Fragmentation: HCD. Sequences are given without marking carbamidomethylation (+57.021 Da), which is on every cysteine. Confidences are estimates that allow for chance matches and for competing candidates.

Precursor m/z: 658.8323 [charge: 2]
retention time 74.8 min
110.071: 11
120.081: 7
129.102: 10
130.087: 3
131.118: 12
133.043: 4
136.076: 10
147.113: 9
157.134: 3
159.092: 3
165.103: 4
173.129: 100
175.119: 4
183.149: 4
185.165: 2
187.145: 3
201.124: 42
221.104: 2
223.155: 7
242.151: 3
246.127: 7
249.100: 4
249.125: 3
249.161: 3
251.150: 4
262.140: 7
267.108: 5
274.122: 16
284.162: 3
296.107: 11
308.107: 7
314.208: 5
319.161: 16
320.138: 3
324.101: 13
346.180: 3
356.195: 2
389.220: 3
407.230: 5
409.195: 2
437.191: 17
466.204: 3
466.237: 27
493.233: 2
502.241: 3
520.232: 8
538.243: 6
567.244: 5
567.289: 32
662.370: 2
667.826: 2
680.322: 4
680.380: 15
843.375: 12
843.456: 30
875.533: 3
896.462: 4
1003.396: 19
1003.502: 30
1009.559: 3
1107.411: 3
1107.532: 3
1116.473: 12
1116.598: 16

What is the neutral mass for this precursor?
It comes to 1315.650 Da, via (m/z − 1.00728) × 2.

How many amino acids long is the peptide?
It has 11 residues.

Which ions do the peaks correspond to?
120.081 = F immonium | 129.102 = y1-18 | 130.087 = y1-17 | 133.043 = C(cam) immonium | 136.076 = Y immonium | 147.113 = y1 | 173.129 = a2 | 201.124 = b2 | 262.140 = y2 | 314.208 = b3 | 319.161 = y3

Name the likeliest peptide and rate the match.
SIICYLTFGDK
Est. probability: 0.99

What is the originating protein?
Steroid 21-hydroxylase (CYP21A2, P08686), residues 171 to 181.

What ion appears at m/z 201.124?
The ion observed at m/z 201.124 is b2. It represents the first 2 residues (SI), charge 1+.

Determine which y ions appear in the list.
y1, y2 and y3.

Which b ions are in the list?
b2 and b3.